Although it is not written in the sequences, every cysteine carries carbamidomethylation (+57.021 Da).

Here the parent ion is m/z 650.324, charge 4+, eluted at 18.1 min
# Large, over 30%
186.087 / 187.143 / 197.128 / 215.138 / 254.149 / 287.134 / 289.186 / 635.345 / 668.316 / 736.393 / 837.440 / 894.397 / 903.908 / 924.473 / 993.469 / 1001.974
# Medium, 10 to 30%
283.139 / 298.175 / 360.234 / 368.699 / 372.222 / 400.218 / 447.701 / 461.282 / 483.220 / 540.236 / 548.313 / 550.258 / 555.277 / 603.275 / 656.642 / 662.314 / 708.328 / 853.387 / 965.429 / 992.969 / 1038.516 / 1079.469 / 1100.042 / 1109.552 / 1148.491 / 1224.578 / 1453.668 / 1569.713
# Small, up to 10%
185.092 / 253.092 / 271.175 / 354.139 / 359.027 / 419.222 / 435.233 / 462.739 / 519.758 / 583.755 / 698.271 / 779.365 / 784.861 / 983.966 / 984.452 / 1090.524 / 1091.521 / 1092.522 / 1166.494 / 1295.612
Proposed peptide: LTGQPVPVTHDGTADANSTTSSTGKR
ID confidence: confident
Competing matches: none found
Mods: none
Formula: C106H176N34O42
Intensity explained: 78%
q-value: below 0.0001
Protein's organism: Phaeodactylum tricornutum
Observed mass: 2597.267 Da
What each peak is: int(GQ) 186.09; a2 187.14; b2-18 197.13; b2 215.14; int(HD) 253.09; b3-18 254.15; int(GQP) 283.14; int(TGQ) 287.13; int(PVT) 298.18; int(THD) 354.14; y3 360.23; y7^2 368.70; a4 372.22; b4 400.22; y8^2 419.22; int(PVTH) 435.23; y4 461.28; y9^2 462.74; y10^2 519.76; y5 548.31; int(PVTHD) 550.26; y11^2 555.28; y6 635.35; y20^3 668.32; y7 736.39; y16^2 784.86; y8 837.44; y17^2 853.39; y18^2 903.91; y9 924.47; y20-18^2 992.97; y20-18^2 13C 993.47; y20^2 1001.97; y10 1038.52; y22-17^2 1091.52; y11-17 1092.52; y22^2 1100.04; y11 1109.55; y12 1224.58; y13 1295.61

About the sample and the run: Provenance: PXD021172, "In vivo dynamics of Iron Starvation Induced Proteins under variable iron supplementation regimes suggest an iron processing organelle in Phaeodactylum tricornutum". Origin (species): Phaeodactylum tricornutum. Sample details: material: cells. The proteins were cleaved with trypsin. Spectra from Q Exactive Plus.